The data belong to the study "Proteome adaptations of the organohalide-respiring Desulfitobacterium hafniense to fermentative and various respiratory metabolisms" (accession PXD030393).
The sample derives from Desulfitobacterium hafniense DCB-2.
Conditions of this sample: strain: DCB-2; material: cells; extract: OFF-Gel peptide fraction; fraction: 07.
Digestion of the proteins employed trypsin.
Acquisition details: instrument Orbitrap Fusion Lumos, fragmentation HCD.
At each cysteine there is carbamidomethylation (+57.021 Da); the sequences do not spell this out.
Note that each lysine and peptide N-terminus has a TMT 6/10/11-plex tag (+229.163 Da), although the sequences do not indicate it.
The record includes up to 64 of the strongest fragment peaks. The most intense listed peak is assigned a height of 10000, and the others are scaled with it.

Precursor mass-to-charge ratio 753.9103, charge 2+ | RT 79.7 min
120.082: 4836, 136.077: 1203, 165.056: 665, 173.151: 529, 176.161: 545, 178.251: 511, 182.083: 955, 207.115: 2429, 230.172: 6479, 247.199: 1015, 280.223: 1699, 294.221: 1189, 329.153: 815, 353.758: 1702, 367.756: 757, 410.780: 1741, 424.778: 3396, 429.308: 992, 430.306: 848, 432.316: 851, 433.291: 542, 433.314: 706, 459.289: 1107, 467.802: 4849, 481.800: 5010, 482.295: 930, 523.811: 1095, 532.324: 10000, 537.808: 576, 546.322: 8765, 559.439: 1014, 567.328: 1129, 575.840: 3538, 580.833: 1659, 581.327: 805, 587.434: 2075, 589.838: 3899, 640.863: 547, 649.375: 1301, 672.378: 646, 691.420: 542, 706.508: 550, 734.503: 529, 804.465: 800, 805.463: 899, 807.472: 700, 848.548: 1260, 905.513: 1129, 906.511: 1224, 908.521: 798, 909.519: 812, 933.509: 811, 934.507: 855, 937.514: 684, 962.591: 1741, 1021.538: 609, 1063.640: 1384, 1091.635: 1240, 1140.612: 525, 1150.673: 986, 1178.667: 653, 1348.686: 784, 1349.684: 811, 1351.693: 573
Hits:
* KFNNESFY, almost certain, 99%
Chemical formula: C65[13C]8H105N13[15N]2O19 | Theoretical neutral mass: 1505.7920 Da | Matched intensity: 45% | Bonds covered: 7 of 7 | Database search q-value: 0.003 | Protein: Transcriptional regulator, GntR family (Dhaf_4635, B8FXN5)
Interpreted peaks: {"120.08": "immonium F", "136.08": "immonium Y", "182.08": "y_1+", "230.17": "whole tag", "329.15": "y_2+", "481.80": "b_4++", "537.81": "b_5-NH3++", "546.32": "b_5++", "559.44": "a_1+", "580.83": "b_6-H2O++", "581.33": "b_6-NH3++", "587.43": "b_1+", "589.84": "b_6++", "706.51": "a_2+", "734.50": "b_2+", "848.55": "b_3+", "962.59": "b_4+", "1063.64": "a_5+", "1091.64": "b_5+", "1150.67": "a_6+", "1178.67": "b_6+"}